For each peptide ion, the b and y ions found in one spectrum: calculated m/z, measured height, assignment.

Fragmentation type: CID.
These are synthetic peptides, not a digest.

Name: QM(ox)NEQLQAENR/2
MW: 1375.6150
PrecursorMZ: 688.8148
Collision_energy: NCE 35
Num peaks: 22
276.101 3 b2
289.162 28 y2
309.154 2 y5 2+
390.144 1 b3
418.204 43 y3
489.242 100 y4
494.246 1 y8 2+
519.187 5 b4
551.268 5 y9 2+
617.300 72 y5
624.786 4 y10 2+
647.245 18 b5
730.384 50 y6
760.329 7 b6
858.443 28 y7
888.388 12 b7
959.425 4 b8
987.485 8 y8
1088.468 5 b9
1101.528 17 y9
1202.511 2 b10
1248.564 1 y10

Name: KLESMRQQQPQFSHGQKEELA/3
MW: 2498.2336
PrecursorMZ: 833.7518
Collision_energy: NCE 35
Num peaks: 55
242.186 1 b2
295.154 1 b5 2+
295.163 1 y5 2+
332.182 1 y3
359.193 1 y6 2+
371.229 5 b3
373.205 2 b6 2+
437.234 2 b7 2+
456.233 5 y8 2+
458.261 1 b4
461.224 2 y4
501.263 11 b8 2+
565.293 45 b9 2+
573.283 4 y10 2+
589.301 14 b5
589.319 14 y5
613.819 5 b10 2+
637.312 5 y11 2+
677.848 18 b11 2+
685.839 36 y12 2+
717.378 37 y6
745.403 25 b6
751.383 32 b12 2+
774.399 20 y7
794.899 57 b13 2+
813.897 3 y14 2+
863.428 42 b14 2+
873.461 6 b7
877.926 3 y15 2+
891.939 14 b15 2+
911.458 19 y8
955.968 58 b16 2+
955.977 58 y16 2+
998.490 19 y9
1001.520 20 b8
1020.016 55 b17 2+
1021.497 38 y17 2+
1065.013 37 y18 2+
1129.535 100 y19 2+
1129.578 100 b9
1145.559 14 y10
1149.058 40 b19 2+
1186.077 51 y20 2+
1205.600 1 b20 2+
1226.631 1 b10
1273.617 1 y11
1354.690 4 b11
1370.670 24 y12
1498.729 1 y13
1501.758 2 b12
1588.790 1 b13
1626.787 1 y14
1725.849 1 b14
1754.846 1 y15
1782.870 1 b15

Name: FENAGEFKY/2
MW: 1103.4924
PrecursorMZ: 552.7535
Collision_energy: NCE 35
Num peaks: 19
182.081 13 y1
277.118 37 b2
310.176 16 y2
357.676 1 y6 2+
391.161 13 b3
414.698 2 y7 2+
457.245 29 y3
462.198 30 b4
462.217 30 b8 2+
479.219 1 y8 2+
519.220 5 b5
586.287 6 y4
643.309 45 y5
648.262 14 b6
714.346 22 y6
795.331 19 b7
828.389 100 y7
923.426 40 b8
957.431 7 y8

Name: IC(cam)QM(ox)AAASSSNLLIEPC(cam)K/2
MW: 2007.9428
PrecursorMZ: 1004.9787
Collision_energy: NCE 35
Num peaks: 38
307.143 6 y2
402.181 5 b3
404.196 69 y3
533.239 69 y4
537.287 2 y9 2+
549.216 7 b4
620.253 12 b5
624.319 1 y11 2+
646.323 34 y5
659.837 2 y12 2+
691.290 20 b6
695.356 1 y13 2+
730.874 1 y14 2+
759.407 26 y6
762.327 36 b7
804.392 3 y15 2+
849.359 11 b8
868.421 24 y16 2+
872.491 15 y7
936.391 5 b9
948.437 5 y17 2+
986.534 48 y8
1023.423 2 b10
1073.566 27 y9
1137.466 5 b11
1160.598 62 y10
1247.630 100 y11
1250.550 24 b12
1318.667 80 y12
1363.634 30 b13
1389.704 36 y13
1460.741 24 y14
1476.719 91 b14
1605.761 64 b15
1607.777 13 y15
1702.814 1 b16
1735.835 2 y16
1862.844 2 b17

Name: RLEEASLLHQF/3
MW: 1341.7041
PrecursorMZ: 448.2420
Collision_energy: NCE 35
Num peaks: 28
166.086 33 y1
200.121 1 b3 2+
216.106 1 y3 2+
270.192 2 b2
272.648 4 y4 2+
294.145 7 y2
300.161 9 b5 2+
329.190 25 y5 2+
343.677 21 b6 2+
372.706 27 y6 2+
399.235 13 b3
400.219 30 b7 2+
408.224 7 y7 2+
431.204 35 y3
456.761 11 b8 2+
525.291 42 b9 2+
528.278 16 b4
537.267 2 y9 2+
544.288 100 y4
589.320 32 b10 2+
599.315 28 b5
657.372 16 y5
686.347 25 b6
744.404 9 y6
799.431 8 b7
815.441 1 y7
912.515 1 b8
1049.574 1 b9

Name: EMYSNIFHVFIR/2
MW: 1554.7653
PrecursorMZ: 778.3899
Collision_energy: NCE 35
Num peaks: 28
261.090 4 b2
288.203 6 y2
409.737 2 y6 2+
424.154 3 b3
435.271 37 y3
466.279 2 y7 2+
511.186 1 b4
523.301 7 y8 2+
534.340 32 y4
561.258 2 b9 2+
566.817 20 y9 2+
625.229 6 b5
648.348 31 y10 2+
671.399 54 y5
691.334 2 b11 2+
713.869 21 y11 2+
738.313 14 b6
818.467 100 y6
885.381 3 b7
931.551 21 y7
1022.440 14 b8
1045.594 19 y8
1121.508 26 b9
1132.626 24 y9
1268.577 7 b10
1295.690 9 y10
1381.661 9 b11
1426.730 1 y11

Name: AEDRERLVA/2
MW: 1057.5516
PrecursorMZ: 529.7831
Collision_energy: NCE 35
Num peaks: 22
189.123 1 y2
201.087 1 b2
229.658 1 y4 2+
301.132 1 b5 2+
302.207 1 y3
316.114 1 b3
372.230 48 y6 2+
379.183 16 b6 2+
429.743 100 y7 2+
435.725 9 b7 2+
458.309 9 y4
472.215 5 b4
485.259 17 b8 2+
494.265 37 y8 2+
587.351 4 y5
601.258 5 b5
743.452 1 y6
757.359 1 b6
858.479 1 y7
870.443 1 b7
969.511 1 b8
987.522 1 y8

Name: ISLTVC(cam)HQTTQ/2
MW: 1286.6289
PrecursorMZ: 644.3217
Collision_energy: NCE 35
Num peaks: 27
201.123 3 b2
248.124 32 y2
307.648 1 y5 2+
314.207 3 b3
349.172 4 y3
406.210 1 b7 2+
415.255 9 b4
437.198 1 y7 2+
470.239 2 b8 2+
477.230 5 y4
487.722 6 y8 2+
514.324 14 b5
520.763 3 b9 2+
544.264 48 y9 2+
571.287 11 b10 2+
587.780 11 y10 2+
614.289 24 y5
674.354 2 b6
774.320 79 y6
811.413 7 b7
873.388 38 y7
939.472 17 b8
974.436 44 y8
1040.519 92 b9
1087.520 14 y9
1141.567 100 b10
1174.552 5 y10

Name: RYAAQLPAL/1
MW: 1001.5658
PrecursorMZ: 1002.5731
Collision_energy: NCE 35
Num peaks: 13
300.192 4 y3
320.172 3 b2
391.209 6 b3
413.276 5 y4
462.246 26 b4
541.334 1 y5
590.305 46 b5
612.372 2 y6
683.409 4 y7
703.389 58 b6
800.441 11 b7
846.472 3 y8
871.478 100 b8